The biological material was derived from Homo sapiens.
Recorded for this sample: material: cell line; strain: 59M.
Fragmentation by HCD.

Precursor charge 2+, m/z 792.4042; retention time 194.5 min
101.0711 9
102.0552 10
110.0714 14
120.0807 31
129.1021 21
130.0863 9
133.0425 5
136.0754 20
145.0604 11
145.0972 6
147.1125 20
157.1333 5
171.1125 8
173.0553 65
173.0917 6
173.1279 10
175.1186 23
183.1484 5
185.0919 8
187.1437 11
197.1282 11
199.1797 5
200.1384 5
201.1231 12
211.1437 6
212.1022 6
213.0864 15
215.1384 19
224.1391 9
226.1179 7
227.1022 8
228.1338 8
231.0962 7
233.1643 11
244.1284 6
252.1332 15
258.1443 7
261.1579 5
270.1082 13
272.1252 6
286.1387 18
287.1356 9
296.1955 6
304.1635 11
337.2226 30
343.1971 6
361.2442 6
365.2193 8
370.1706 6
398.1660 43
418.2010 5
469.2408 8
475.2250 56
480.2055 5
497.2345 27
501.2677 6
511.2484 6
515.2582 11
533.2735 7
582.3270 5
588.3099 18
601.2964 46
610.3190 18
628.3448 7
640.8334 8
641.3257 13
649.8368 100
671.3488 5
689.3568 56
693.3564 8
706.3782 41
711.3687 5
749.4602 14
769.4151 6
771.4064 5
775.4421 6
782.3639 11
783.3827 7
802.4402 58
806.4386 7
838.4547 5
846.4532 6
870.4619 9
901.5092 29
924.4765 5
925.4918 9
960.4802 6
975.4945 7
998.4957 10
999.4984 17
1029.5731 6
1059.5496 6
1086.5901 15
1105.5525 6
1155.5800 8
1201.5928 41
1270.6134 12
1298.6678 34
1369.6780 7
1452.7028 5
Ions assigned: 175.1186 = y1 | 304.1635 = y2 | 418.2010 = y3 | 475.2250 = y4 | 588.3099 = y5 | 689.3568 = y6 | 802.4402 = y7 | 901.5092 = y8 | 1029.5731 = y9 | 1086.5901 = y10 | 1298.6678 = y12 | 649.8368 = y12++ | 706.3782 = y13++ | 173.0553 = b1 | 286.1387 = b2 | 782.3639 = b7 | 287.1356 = y2-NH3 | 671.3488 = y6-H2O | 640.8334 = y12-H2O++ | 641.3257 = y12-NH3++ | 480.2055 = b4-H2O | 145.0604 = a1 | 258.1443 = a2 | 171.1125 = internal IG | 183.1484 = internal LP-CO | 185.0919 = internal PD-CO | 187.1437 = internal IT-CO | 197.1282 = internal IT-H2O | 200.1384 = internal QV-CO | 211.1437 = internal LP | 213.0864 = internal PD | 215.1384 = internal IT | 228.1338 = internal QV | 270.1082 = internal PDG | 398.1660 = internal PDGQ | 497.2345 = internal PDGQV | 610.3190 = internal PDGQVI | 101.0711 = imm. Q | 102.0552 = imm. E
First choice: (carb)-ELPDGQVITIGNER, firm
Elemental formula: C66H110N20O25 | Calculated mass: 1582.7951 Da | Error: -0.8 ppm